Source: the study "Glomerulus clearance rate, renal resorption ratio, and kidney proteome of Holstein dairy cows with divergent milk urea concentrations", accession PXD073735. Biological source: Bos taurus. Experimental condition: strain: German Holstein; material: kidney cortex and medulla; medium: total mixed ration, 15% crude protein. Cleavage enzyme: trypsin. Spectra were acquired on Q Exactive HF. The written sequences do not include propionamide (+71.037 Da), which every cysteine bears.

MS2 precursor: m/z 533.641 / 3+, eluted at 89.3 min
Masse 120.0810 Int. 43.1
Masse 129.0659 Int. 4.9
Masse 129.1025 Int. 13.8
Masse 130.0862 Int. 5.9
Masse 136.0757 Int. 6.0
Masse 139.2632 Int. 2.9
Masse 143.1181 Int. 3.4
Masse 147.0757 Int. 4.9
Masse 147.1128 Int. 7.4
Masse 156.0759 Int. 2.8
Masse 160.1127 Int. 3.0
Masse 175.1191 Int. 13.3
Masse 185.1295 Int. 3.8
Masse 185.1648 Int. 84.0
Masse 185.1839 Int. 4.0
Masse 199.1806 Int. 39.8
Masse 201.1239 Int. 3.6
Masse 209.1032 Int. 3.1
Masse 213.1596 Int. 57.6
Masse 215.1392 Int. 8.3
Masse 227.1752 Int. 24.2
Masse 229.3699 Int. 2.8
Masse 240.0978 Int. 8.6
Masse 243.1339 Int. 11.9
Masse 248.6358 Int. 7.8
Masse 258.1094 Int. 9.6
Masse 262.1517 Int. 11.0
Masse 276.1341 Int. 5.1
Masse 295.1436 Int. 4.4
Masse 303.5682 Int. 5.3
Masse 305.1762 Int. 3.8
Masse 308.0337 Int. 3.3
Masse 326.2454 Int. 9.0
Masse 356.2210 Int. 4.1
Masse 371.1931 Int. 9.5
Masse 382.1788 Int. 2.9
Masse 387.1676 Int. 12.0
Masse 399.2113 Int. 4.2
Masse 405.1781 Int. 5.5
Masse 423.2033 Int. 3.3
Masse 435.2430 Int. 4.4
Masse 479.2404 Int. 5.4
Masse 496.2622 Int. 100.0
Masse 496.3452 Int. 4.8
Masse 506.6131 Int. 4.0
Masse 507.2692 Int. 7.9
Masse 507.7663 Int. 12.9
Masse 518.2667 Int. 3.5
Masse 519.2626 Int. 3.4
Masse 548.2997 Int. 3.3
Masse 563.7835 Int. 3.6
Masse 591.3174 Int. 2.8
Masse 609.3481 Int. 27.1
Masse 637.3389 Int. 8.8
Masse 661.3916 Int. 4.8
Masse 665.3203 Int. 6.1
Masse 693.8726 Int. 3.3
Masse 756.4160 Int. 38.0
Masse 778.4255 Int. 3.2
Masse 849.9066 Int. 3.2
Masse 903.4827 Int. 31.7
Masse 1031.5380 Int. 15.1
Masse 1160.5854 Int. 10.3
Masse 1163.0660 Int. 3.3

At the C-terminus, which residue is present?
Arginine, R.

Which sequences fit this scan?
VLLLEQFFLPHSR (prob. 99%)

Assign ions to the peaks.
120.08 (Imm-F); 175.12 (y1); 185.16 (a2); 199.18 (int(LL-CO)); 213.16 (b2); 215.14 (int(LE-CO)); 227.18 (int(LL)); 240.10 (int(EQ-H2O)); 243.13 (int(LE)); 248.64 (y4++); 258.11 (int(EQ)); 262.15 (y2); 276.13 (int(QF)); 295.14 (int(FF)); 305.18 (y5++); 326.25 (b3); 356.22 (int(LLE)); 371.19 (int(LEQ)); 382.18 (y3-NH3); 387.17 (int(EQF-H2O)); 399.21 (y3); 405.18 (int(EQF)); 423.20 (int(QFF)); 479.24 (y4-NH3); 496.26 (y4); 507.27 (y8-H2O++); 507.77 (y8-NH3++); 609.35 (y5); 637.34 (y10++); 693.87 (y11++); 756.42 (y6); 903.48 (y7); 1031.54 (y8); 1160.59 (y9)

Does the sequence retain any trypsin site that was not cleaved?
None were missed.

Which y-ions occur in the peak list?
y1, y2, y3, y4, y5, y6, y7, y8, y9, y10 and y11.

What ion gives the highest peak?
For m/z 496.2622, the assignment is y4: the last 4 residues (PHSR), charge 1+.

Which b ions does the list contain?
b2 and b3.